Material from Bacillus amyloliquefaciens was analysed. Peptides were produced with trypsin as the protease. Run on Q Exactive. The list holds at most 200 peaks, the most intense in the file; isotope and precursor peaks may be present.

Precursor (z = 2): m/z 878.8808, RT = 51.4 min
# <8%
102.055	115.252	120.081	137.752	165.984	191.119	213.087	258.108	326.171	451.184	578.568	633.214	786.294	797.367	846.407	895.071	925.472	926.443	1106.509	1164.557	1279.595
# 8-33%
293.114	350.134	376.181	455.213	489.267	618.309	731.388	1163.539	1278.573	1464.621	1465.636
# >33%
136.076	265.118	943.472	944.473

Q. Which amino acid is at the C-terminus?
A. K, that is, lysine.

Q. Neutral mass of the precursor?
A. It is 1755.747 Da, since (m/z − 1.00728) × 2 gives that value.

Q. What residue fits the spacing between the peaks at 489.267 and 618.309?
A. The two peaks differ by 129.042; this matches glutamate (E), residue mass 129.043.

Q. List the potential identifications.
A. YEGEDGYPDLELNDK
P(correct): 99%

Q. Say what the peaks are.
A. 102.055 is imm(E); 136.076 is imm(Y); 213.087 is PD internal; 265.118 is a2; 293.114 is b2; 326.171 is PDL internal; 350.134 is b3; 376.181 is y3; 455.213 is PDLE internal; 489.267 is y4; 618.309 is y5; 633.214 is b6-H2O; 731.388 is y6; 846.407 is y7; 925.472 is y8-H2O; 926.443 is y8-NH3; 943.472 is y8; 944.473 is y8 isotope; 1106.509 is y9; 1163.539 is y10; 1278.573 is y11; 1464.621 is y13; 1465.636 is y13 isotope

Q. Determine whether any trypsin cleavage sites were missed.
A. Missed cleavages: none.

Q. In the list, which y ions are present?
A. y3, y4, y5, y6, y7, y8, y9, y10, y11 and y13.

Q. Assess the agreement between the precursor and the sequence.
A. The m/z should be 878.8810 in theory, so the error is -0.3 ppm.